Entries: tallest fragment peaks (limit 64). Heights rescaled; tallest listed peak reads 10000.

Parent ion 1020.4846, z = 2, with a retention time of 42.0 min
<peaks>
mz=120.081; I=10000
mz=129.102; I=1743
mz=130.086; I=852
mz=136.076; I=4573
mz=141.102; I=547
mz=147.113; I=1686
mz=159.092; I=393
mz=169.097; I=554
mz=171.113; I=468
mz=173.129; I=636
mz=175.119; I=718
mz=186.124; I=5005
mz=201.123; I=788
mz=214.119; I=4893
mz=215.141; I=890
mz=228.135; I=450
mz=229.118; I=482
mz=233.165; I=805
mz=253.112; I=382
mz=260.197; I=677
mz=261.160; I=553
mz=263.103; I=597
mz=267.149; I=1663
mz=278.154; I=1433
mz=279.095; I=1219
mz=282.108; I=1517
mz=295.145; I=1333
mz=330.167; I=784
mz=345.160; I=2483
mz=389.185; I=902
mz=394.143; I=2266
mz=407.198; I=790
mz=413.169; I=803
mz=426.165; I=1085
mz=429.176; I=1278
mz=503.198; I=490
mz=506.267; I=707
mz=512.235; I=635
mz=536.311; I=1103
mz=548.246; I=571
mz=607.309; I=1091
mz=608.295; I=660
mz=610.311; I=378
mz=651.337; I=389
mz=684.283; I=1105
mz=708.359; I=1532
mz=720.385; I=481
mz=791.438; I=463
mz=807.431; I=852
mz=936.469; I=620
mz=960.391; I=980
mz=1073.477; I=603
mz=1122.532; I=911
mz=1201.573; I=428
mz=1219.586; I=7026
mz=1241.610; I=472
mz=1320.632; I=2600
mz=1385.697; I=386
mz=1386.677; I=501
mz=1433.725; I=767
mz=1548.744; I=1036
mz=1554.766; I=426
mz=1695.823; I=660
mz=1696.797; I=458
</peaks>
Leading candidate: NVMFDITPGEEVGDFEIK
Estimated confidence: almost certain, 99%
PTMs: none | Elemental formula: C91H138N20O31S | Precursor mass error: -0.5 ppm | Explained intensity: 63% | Bond coverage: 14 of 17 | Organism: Gallus gallus | Neutral mass: 2038.955 Da
What each peak is: immonium F at 120.081 | y1-H2O at 129.102 | y1-NH3 at 130.086 | y1 at 147.113 | a2 at 186.124 | int DI-CO at 201.123 | b2 at 214.119 | int IT at 215.141 | int DI at 229.118 | y2 at 260.197 | int FD at 263.103 | int DIT at 330.167 | b3 at 345.160 | int MFD at 394.143 | int PGEE at 413.169 | int PGEEV at 512.235 | y4 at 536.311 | y5 at 651.337 | y6 at 708.359 | y7 at 807.431 | y8 at 936.469 | y10 at 1122.532 | y11-H2O at 1201.573 | y11 at 1219.586 | y12 at 1320.632 | y13 at 1433.725 | y14 at 1548.744 | y15 at 1695.823

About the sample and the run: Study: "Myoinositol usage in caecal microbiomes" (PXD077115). The sample under study is from Gallus gallus. Experimental condition: material: enrichment culture cell pellet from caecal digesta; treatment: 13C-labelled myo-inositol, 1 mM; dose: 1 mM; time: 8 hour incubation; medium: anaerobic minimal medium, 39 °C. The proteins underwent trypsin digestion. Acquisition: HCD on Q Exactive HF.